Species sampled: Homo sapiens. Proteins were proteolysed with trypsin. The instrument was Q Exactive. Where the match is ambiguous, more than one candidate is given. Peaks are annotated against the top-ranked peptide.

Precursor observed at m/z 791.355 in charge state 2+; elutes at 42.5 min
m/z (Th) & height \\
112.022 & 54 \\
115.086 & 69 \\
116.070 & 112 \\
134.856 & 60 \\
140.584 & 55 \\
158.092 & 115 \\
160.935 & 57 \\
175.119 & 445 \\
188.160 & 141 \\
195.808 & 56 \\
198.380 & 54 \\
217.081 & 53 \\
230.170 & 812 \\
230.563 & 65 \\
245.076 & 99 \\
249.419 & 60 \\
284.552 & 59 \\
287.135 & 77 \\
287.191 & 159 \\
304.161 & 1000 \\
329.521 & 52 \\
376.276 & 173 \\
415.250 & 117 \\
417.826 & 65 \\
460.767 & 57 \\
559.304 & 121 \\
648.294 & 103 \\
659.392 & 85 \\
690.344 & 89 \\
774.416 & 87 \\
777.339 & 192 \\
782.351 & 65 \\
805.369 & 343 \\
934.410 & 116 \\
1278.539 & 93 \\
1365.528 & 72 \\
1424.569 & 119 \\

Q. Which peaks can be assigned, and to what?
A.
y1-NH3 158.092
y1 175.119
DE-CO internal 217.081
cleaved tag 230.170
DE internal 245.076
y2-NH3 287.135
b1 287.191
y2 304.161
b2 415.250
b4 559.304
y6 648.294
b5 690.344
y7 777.339
p-H2O 2+ 782.351
b6 805.369
b7 934.410
b11 1278.539

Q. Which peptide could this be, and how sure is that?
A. [TMT6plex]-GQGSMDEGTADER (very strong)

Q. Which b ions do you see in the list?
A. b1, b2, b4, b5, b6, b7 and b11.